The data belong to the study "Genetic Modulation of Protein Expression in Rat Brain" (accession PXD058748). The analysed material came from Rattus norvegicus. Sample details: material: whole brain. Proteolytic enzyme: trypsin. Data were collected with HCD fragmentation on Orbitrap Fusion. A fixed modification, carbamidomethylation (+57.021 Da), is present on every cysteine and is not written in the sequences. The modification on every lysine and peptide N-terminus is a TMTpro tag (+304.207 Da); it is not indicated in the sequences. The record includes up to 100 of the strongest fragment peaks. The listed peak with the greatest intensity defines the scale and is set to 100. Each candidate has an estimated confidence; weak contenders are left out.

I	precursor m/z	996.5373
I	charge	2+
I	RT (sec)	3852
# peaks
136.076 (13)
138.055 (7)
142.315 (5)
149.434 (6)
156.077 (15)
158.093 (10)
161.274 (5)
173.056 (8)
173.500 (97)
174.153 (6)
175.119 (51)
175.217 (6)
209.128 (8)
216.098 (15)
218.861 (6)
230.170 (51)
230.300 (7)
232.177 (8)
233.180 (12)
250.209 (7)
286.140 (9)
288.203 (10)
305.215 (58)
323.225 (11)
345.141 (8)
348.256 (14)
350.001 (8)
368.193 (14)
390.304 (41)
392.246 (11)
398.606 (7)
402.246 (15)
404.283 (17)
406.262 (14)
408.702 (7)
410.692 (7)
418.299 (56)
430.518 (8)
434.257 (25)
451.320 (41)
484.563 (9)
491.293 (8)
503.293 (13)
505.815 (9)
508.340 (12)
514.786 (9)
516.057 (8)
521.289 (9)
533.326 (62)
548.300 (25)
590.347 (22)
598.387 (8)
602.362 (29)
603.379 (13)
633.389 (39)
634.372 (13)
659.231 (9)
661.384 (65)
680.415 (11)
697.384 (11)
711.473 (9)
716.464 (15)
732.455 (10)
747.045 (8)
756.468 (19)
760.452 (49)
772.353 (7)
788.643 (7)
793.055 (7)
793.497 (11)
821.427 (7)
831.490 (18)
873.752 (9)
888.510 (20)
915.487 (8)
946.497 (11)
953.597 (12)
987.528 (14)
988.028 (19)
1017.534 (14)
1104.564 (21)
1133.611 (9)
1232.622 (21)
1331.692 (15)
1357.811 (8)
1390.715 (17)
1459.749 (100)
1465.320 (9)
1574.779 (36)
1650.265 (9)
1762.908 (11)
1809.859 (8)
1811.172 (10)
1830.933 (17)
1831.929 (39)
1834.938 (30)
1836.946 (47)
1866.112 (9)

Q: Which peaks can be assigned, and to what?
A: 175.119 = y1 +R; 288.203 = y2 +L; 402.246 = y3 +N; 503.293 = y4 +T; 602.362 = y5 +V; 946.497 = y8 +SQE; 1017.534 = y9 +A; 1104.564 = y10 +S; 1232.622 = y11 +Q; 1331.692 = y12 +V; 1459.749 = y14 +GA; 1574.779 = y15 +D; 418.299 = b1 +I; 533.326 = b2 +D; 590.347 = b3 +G; 661.384 = b4 +A; 760.452 = b5 +V; 888.510 = b6 +Q; 1133.611 = b9 +SAS; 1390.715 = b11 +QE; 158.093 = y1-NH3; 390.304 = a1; 633.389 = a4; 732.455 = a5; 987.528 = prec-H2O^2+; 988.028 = prec-NH3^2+; 173.056 = internal DG; 216.098 = internal QS; 345.141 = internal SQE; 305.215 = tag ion

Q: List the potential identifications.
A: IDGAVQSASQEVTNLR, secure, 99%

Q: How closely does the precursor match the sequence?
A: Expected m/z 996.5377; deviation -0.4 ppm.

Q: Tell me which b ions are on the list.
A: b1, b2, b3, b4, b5, b6, b9 and b11.